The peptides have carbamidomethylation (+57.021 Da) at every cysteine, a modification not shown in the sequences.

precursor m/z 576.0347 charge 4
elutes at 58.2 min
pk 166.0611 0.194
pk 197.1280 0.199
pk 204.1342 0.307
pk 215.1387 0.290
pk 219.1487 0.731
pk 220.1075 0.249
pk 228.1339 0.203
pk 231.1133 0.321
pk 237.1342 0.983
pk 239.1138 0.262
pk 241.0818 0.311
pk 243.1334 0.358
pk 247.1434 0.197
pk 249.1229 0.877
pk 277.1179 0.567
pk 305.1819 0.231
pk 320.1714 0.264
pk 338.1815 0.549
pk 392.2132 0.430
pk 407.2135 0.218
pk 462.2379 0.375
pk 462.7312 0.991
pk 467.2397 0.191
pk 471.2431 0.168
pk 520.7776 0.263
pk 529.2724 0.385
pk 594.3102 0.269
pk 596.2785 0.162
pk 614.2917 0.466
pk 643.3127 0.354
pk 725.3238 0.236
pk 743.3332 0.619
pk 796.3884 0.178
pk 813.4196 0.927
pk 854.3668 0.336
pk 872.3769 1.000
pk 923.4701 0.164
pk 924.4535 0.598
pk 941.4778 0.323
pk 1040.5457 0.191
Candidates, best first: {"VHTFEEEIEFVQGLNHSTGK": "firm"}
Calculated monoisotopic mass: 2300.1073 Da; Explained intensity: 94%; Bond coverage: 14 of 19; Taxon: Escherichia coli; Stretches of unproven order: V1-H2, F4-E5, I8-E9, G13-L14, G19-K20
Ion assignments:
ion	m/z
y2+	204.1342
internal EI-CO	215.1387
internal FV-CO	219.1487
internal VQ	228.1339
internal TF-H2O	231.1133
b2+	237.1342
internal HT	239.1138
internal EI	243.1334
internal FV	247.1434
internal TF	249.1229
internal FE	277.1179
y3+	305.1819
b3-H2O+	320.1714
b3+	338.1815
y4+	392.2132
y8++	407.2135
y9-H2O++	462.2379
y9-NH3++	462.7312
b4-H2O+	467.2397
y9++	471.2431
y10++	520.7776
y5+	529.2724
y11++	594.3102
b5-H2O+	596.2785
b5+	614.2917
y6+	643.3127
b6-H2O+	725.3238
b6+	743.3332
y8-NH3+	796.3884
y8+	813.4196
b7-H2O+	854.3668
b7+	872.3769
y9-H2O+	923.4701
y9-NH3+	924.4535
y9+	941.4778
y10+	1040.5457

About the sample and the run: organism=Escherichia coli. The digesting enzyme was trypsin. Instrument: Q Exactive; fragmentation: HCD.